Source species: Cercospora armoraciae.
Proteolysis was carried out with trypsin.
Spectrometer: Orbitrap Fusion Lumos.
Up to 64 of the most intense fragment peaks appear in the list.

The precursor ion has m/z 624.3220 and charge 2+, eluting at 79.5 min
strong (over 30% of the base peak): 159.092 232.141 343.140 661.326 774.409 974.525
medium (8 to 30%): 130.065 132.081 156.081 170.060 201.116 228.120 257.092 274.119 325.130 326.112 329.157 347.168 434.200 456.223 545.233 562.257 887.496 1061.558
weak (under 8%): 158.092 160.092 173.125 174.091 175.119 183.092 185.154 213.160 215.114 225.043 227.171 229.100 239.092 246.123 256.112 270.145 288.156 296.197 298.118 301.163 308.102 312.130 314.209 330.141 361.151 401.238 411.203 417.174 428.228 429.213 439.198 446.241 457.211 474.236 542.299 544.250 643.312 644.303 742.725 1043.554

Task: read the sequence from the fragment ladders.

The precursor ion (m/z 624.3220, charge 2+) has a neutral mass of 1246.629 Da.

y series (read from the C-terminus; start 19.018, water plus a proton):
y1 175.119: +156.101 = R
y2 232.141: +57.022 = G
y3 347.168: +115.027 = perhaps D
y4 434.200: +87.032 = S
y5 562.257: +128.057 = Q
y6 661.326: +99.069 = V
y7 774.409: +113.083 = L/I
y8 887.496: +113.087 = L/I
y9 974.525: +87.029 = S
y10 1061.558: +87.033 = S
MH+ minus the last y ion: 186.08 = W

Stepping through the b ions from the N-terminus, beginning from a proton (1.007):
b2 274.119: +273.112 = possibly C(+57.02) + L/I, or S + W
b3 361.151: +87.032 = S
b4 474.236: +113.085 = L/I

Together the steps give WSSLLVQS(115.027 Da)GR, with each open stretch written as its mass. Read L as L or I.

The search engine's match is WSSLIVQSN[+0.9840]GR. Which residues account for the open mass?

Gap 115.027 -> N[+0.9840] (115.027)
The whole peptide comes to 1246.631 Da, against 1246.629 measured.

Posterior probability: 99%
Ion assignments: 158.092 (y1-17); 159.092 (imm(W)); 175.119 (y1); 213.160 (int IV); 215.114 (y2-17); 232.141 (y2); 246.123 (a2); 270.145 (int SSL-18); 274.119 (b2); 288.156 (int SSL); 296.197 (int SLI-18); 314.209 (int SLI); 329.157 (y3-18); 330.141 (y3-17); 343.140 (b3-18); 347.168 (y3); 361.151 (b3); 401.238 (int SSLI); 417.174 (y4-17); 434.200 (y4); 446.241 (a4); 456.223 (b4-18); 474.236 (b4); 544.250 (y5-18); 545.233 (y5-17); 562.257 (y5); 643.312 (y6-18); 644.303 (y6-17); 661.326 (y6); 774.409 (y7); 887.496 (y8); 974.525 (y9); 1043.554 (y10-18); 1061.558 (y10)